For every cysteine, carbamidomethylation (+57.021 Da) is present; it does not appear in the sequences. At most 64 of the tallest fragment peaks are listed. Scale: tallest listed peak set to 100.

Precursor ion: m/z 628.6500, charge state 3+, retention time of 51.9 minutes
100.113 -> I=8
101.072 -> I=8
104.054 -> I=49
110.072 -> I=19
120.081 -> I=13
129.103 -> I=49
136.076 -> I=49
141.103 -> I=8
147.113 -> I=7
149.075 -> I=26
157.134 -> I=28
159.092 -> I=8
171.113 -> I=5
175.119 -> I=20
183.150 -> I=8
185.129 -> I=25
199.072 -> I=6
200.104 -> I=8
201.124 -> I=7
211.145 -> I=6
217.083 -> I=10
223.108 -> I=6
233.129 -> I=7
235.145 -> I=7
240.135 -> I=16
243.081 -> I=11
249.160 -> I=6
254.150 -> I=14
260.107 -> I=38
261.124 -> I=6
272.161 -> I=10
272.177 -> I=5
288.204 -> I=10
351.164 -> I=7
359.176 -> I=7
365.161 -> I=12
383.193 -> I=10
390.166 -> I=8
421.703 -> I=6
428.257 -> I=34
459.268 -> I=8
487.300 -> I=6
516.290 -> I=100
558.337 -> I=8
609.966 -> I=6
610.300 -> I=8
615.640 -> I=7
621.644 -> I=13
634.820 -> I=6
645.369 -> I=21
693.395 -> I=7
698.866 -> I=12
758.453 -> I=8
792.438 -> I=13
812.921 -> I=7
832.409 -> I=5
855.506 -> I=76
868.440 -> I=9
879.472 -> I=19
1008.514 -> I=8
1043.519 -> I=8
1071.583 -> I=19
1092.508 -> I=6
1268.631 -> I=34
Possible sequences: {"MQVEKPYESYIGANVR": "secure"}
Elemental formula: C83H130N22O26S | Theoretical neutral mass: 1882.9247 Da | Precursor mass error: +1.8 ppm | Protein's organism: Homo sapiens | Residues whose order the peaks leave open: M1-Q2, P6-Y7, Y10-I11, A13-V15
Explained peaks:
101.072: immonium Q
104.054: immonium M
136.076: immonium Y
175.119: y1
243.081: b2-NH3
260.107: b2
359.176: b3
390.166: int(PYE)
459.268: y4
516.290: y5
634.820: y11++
698.866: y12++
792.438: y7
812.921: y14++
868.440: y15-NH3++
879.472: y8
1008.514: y9
1092.508: b9
1268.631: y11

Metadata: Sample organism: Homo sapiens. Fragmentation method: HCD.